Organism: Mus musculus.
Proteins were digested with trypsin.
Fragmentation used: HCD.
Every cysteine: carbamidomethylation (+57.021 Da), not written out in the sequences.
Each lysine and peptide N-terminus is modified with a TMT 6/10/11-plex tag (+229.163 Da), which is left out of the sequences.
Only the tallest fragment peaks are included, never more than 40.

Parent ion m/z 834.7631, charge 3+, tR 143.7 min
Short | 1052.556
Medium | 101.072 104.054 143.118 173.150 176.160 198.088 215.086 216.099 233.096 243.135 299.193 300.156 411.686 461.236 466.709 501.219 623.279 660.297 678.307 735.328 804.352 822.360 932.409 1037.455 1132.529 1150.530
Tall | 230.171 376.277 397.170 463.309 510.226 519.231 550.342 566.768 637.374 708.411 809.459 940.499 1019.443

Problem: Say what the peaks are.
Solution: 376.277: y1 +K, 463.309: y2 +S, 550.342: y3 +S, 637.374: y4 +S, 708.411: y5 +A, 809.459: y6 +T, 940.499: y7 +M, 397.170: b1 +S[Phospho], 678.307: b4 +PPS, 735.328: b5 +G, 822.360: b6 +S, 1037.455: b8 +QS, 1150.530: b9 +L, 660.297: b4-H2O, 804.352: b6-H2O, 932.409: b7-H2O, 1019.443: b8-H2O, 1052.556: b9-H3PO4, 1132.529: b9-H2O, 198.088: internal SQ-H2O, 215.086: internal MT-H2O, 216.099: internal SQ, 233.096: internal MT, 243.135: internal LE, 300.156: internal LEG, 101.072: Imm-Q, 104.054: Imm-M, 230.171: tag ion

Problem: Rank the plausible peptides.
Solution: S[Phospho]PPSGSQSLLEGIMTASSSK
Estimated probability: 0.99
Could also be: -

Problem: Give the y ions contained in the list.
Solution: y1, y2, y3, y4, y5, y6 and y7.